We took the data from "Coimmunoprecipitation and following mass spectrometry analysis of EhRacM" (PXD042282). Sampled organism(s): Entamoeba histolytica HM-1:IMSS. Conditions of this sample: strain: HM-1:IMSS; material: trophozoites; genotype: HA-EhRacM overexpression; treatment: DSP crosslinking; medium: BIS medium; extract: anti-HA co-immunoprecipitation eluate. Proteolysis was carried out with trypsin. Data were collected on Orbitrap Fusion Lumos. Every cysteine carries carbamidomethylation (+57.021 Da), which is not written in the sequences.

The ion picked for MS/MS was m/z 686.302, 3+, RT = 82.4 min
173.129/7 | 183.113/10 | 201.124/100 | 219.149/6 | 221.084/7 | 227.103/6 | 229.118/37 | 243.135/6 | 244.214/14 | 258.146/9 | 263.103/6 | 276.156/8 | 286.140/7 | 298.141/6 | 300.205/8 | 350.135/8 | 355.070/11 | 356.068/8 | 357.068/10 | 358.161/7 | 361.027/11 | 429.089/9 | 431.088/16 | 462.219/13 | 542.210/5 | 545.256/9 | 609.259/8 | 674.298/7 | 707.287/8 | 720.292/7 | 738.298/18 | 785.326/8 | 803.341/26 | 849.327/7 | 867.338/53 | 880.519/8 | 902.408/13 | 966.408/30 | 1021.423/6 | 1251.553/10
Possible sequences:
1) DLESDFVDGLVEEM[+15.9949]GEEK: almost certain, 99%
Matched intensity: 71% | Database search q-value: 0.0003 | From protein: Pescadillo homolog (EHI_009860, C4M0Q1) | Location: 465-482 | Order taken from the database: D1-L2, S4-F6, V7-L10, G15-E16, E17-K18
Marked peaks: 201.124 a2; 867.338 y7; 229.118 b2; 966.408 y8; 803.341 y7-CH4SO; 738.298 y6; 462.219 y4; 902.408 y8-CH4SO; 258.146 y2-H2O; 545.256 y5-CH4SO; 609.259 y5; 707.287 b6; 350.135 int SDF; 276.156 y2; 286.140 int DGL; 720.292 y6-H2O; 358.161 b3; 674.298 y6-CH4SO; 849.327 y7-H2O; 263.103 int DF; 243.135 int LE; 542.210 b5-H2O